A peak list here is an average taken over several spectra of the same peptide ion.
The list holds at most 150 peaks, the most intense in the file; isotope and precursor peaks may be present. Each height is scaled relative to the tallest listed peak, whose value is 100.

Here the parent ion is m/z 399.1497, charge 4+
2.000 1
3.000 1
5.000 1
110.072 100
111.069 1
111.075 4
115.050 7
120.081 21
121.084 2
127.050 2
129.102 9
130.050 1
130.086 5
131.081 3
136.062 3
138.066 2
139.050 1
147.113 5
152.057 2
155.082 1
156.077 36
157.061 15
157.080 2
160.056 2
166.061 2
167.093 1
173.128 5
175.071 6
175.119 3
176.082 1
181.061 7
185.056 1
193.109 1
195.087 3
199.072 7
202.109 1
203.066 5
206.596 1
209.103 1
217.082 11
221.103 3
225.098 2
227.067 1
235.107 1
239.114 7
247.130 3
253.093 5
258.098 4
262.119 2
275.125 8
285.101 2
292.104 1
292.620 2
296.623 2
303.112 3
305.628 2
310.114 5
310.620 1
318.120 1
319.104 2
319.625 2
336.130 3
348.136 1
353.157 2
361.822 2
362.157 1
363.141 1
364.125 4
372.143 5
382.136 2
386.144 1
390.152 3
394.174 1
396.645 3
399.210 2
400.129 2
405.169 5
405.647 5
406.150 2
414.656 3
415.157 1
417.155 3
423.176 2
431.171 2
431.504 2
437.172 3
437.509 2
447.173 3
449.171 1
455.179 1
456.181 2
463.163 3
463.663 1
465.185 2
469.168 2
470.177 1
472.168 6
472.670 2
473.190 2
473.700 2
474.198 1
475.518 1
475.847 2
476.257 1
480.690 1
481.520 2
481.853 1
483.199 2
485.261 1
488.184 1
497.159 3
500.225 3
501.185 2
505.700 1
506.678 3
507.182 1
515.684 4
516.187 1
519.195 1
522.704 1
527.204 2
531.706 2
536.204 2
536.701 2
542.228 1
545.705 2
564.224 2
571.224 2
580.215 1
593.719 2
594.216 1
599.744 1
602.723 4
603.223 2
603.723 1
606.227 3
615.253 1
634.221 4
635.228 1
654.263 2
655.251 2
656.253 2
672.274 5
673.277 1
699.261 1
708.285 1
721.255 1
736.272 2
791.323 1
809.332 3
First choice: SDEDHHHGDFNM[Oxidation]H (almost certain)
Formula: C64H84N22O25S | Calculated mass: 1592.5699 Da | Bonds covered: 8 of 12 | Protein: High-affinity zinc uptake system protein ZnuA (znuA, P39172) | Organism: Escherichia coli | Residues the ladder does not order: S1-D2, E3-H5, G8-D9
What each peak is: 110.072 immonium H, 111.075 immonium H isotope, 120.081 immonium F, 121.084 immonium F isotope, 138.066 y1-H2O, 156.077 y1, 157.080 y1 isotope, 167.093 internal HG-CO, 175.071 a2, 185.056 b2-H2O, 195.087 internal HG, 203.066 b2, 225.098 internal DH-CO, 239.114 y2-CH4SO, 247.130 internal HH-CO, 253.093 internal DH, 262.119 internal FN, 275.125 internal HH, 285.101 y2-H2O, 303.112 y2, 310.114 internal HGD, 353.157 y3-CH4SO, 364.125 internal EDH-H2O, 382.136 internal EDH, 390.152 internal DHH, 405.169 y7-CH4SO++, 417.155 y3, 437.172 y7++, 447.173 internal HHGD, 473.700 y8-CH4SO++, 474.198 y8-CH4SO++ isotope, 497.159 internal DEDH, 500.225 y4-CH4SO, 505.700 y8++, 506.678 b9-H2O++, 507.182 b9-H2O++ isotope, 515.684 b9++, 516.187 b9++ isotope, 519.195 internal EDHH, 527.204 internal DHHH, 564.224 y4, 580.215 b10-H2O++, 615.253 y5-CH4SO, 672.274 y6-CH4SO, 673.277 y6-CH4SO isotope, 721.255 b6, 736.272 y6, 809.332 y7-CH4SO

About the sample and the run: Material from Escherichia coli was analysed. Fragmentation = HCD.